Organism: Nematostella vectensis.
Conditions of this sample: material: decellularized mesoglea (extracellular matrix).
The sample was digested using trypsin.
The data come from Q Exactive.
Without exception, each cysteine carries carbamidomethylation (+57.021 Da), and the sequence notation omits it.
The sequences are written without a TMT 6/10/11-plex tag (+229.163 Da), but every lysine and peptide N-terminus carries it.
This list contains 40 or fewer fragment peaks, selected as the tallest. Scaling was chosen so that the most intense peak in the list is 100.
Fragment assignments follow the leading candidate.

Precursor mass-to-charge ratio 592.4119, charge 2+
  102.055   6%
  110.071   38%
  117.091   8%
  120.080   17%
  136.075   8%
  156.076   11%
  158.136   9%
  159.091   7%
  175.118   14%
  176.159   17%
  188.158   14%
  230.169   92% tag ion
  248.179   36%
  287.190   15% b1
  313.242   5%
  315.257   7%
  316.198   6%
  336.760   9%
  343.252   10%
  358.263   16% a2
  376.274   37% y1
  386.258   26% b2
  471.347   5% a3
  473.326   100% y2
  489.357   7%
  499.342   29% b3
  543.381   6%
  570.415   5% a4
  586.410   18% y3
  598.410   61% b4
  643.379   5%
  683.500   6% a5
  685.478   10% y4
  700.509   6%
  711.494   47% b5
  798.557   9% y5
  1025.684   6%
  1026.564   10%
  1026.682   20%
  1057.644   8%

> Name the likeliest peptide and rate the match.
1) GVLVIPK - high

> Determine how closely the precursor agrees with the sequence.
Taking 592.4126 as the calculated m/z, the error equals -1.1 ppm.